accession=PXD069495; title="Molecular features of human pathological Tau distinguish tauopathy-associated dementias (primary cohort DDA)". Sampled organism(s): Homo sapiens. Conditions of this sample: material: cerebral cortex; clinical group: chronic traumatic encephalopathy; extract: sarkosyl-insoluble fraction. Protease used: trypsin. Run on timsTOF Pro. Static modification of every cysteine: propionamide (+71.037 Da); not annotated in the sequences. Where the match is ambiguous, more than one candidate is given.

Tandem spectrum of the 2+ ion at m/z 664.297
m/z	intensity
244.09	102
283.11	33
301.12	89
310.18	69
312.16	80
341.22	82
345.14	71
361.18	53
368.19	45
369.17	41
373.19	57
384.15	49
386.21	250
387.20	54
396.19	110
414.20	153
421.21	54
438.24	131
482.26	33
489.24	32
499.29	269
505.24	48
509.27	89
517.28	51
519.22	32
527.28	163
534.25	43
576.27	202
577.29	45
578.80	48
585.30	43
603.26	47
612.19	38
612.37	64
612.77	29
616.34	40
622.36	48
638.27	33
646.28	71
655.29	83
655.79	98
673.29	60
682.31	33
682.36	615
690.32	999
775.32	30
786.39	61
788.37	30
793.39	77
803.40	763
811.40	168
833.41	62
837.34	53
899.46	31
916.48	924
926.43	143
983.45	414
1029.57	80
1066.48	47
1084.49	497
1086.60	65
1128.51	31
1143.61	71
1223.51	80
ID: NETGDEPFQYK
Est. probability: 99%
Mods: none | Formula: C58H82N14O22 | Monoisotopic mass: 1326.5728 Da | Backbone bonds with an ion: 8 of 10 | Order taken from the database: N1-E2, Y10-K11
Fragment assignments:
310.18,y2
438.24,y3
585.30,y4
682.36,y5
811.40,y6
926.43,y7
983.45,y8
1084.49,y9
244.09,b2
345.14,b3
421.21,y3-NH3
793.39,y6-H2O
1066.48,y9-H2O
384.15,b4-H2O
655.29,precursor-H2O++
655.79,precursor-NH3++
373.19,int. PFQ